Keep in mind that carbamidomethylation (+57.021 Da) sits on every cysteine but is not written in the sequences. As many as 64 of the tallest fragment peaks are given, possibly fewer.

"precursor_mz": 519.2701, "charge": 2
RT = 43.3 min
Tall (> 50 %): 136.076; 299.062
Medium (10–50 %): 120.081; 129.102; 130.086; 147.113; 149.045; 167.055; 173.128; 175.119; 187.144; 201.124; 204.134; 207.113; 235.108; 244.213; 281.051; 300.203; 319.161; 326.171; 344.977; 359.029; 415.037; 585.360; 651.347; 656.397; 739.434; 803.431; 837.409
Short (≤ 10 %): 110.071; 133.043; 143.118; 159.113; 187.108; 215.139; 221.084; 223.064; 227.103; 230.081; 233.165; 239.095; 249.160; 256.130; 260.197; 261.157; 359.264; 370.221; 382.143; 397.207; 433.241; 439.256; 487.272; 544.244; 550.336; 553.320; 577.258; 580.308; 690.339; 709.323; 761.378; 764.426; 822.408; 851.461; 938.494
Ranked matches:
  AYM[Oxidation]APEVIK [almost certain]
Modifications: oxidation on M3 | Calculated mass: 1036.5263 Da | Mass error: -0.6 ppm | Share of listed intensity explained: 34% | Backbone bonds with an ion: 6 of 8 | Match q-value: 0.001
Fragment ions: y1 (147.113), y2 (260.197), y3 (359.264), y5 (585.360), y6 (656.397), y7 (803.431), b2 (235.108), b3 (382.143), y1-H2O (129.102), y1-NH3 (130.086), y7-CH4SO (739.434), a2 (207.113), precursor-CH4SO++ (487.272), int. PEV (326.171), int. APEV (397.207), int. PEVI (439.256), imm. Y (136.076)

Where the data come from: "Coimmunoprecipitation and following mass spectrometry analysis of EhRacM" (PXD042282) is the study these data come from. Sample from Entamoeba histolytica HM-1:IMSS. Experimental condition: strain: HM-1:IMSS; material: trophozoites; genotype: empty vector (pEhEx-HA mock); treatment: DSP crosslinking; medium: BIS medium; extract: anti-HA co-immunoprecipitation eluate. Digestion was done with trypsin. Acquired on Orbitrap Fusion Lumos.